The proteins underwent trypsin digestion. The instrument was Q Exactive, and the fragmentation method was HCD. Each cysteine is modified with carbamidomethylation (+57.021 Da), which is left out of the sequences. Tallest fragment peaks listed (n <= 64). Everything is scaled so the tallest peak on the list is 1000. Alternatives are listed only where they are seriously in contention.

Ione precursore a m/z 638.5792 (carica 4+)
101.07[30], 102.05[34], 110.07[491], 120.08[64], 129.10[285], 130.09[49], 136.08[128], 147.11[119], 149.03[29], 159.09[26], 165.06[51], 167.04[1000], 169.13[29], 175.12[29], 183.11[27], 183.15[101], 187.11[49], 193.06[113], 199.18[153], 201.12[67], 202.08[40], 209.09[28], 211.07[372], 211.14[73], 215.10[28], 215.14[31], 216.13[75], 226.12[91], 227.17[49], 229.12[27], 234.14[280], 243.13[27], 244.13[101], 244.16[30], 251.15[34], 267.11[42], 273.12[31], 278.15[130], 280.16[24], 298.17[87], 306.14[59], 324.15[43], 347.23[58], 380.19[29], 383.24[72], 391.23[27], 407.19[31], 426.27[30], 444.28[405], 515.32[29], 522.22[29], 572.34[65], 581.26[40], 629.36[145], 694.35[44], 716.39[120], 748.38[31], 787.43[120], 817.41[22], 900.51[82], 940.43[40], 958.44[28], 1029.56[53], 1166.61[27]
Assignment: unknown
Precursor neutral mass: 2550.288 Da